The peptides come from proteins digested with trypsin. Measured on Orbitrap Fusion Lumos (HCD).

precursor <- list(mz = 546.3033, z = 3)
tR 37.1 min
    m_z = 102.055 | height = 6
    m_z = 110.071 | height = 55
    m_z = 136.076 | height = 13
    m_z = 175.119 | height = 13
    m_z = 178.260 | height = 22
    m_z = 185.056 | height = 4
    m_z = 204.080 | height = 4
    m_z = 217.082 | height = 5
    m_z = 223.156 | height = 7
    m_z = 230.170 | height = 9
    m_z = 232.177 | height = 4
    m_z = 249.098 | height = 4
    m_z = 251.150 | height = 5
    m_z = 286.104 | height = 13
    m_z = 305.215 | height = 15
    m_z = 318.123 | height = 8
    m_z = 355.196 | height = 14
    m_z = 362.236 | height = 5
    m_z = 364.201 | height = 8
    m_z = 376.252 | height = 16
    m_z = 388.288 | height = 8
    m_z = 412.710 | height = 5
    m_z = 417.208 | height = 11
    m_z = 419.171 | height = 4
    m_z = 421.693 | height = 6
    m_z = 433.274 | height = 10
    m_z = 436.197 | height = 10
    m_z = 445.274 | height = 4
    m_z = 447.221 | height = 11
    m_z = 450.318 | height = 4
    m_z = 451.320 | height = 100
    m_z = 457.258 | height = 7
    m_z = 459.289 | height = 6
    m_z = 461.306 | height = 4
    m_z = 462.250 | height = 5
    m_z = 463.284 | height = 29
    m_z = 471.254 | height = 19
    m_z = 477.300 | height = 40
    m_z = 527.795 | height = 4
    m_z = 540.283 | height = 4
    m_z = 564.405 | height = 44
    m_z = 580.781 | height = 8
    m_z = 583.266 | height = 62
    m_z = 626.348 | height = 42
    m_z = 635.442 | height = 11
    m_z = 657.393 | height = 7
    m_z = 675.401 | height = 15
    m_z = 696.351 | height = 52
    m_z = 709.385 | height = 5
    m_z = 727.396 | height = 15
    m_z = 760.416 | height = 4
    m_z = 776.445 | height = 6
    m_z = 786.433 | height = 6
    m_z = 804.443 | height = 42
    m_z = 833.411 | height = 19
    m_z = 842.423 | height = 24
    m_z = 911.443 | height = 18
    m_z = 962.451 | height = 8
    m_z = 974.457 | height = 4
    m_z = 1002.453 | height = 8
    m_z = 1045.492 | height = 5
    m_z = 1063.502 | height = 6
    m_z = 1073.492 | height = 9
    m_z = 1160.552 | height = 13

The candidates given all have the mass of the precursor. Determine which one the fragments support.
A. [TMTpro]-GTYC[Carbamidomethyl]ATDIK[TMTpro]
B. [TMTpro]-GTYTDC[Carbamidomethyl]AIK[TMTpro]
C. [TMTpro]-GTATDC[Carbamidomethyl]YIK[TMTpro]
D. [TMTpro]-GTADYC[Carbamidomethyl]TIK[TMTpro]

Answer: B
b and y ions with a match: 6 for A, 10 for B, 5 for C and 5 for D.

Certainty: 0.99
Annotation: 136.08 = imm. Y, 305.22 = intact tag, 362.24 = b(1), 445.27 = b(2)-H2O, 451.32 = y(1), 463.28 = b(2), 564.41 = y(2), 626.35 = b(3), 635.44 = y(3), 709.39 = b(4)-H2O, 727.40 = b(4), 842.42 = b(5), 974.46 = a(6), 1002.45 = b(6), 1045.49 = a(7), 1073.49 = b(7)
Likely also present: [TMTpro]-ATPTEHLFTC[Carbamidomethyl]R (3+), giving 175.12 = y(1), 436.20 = y(3), 477.30 = b(2), 583.27 = y(4), 675.40 = b(4), 696.35 = y(5), 804.44 = b(5), 833.41 = y(6), 962.45 = y(7), 1063.50 = y(8), 1160.55 = y(9)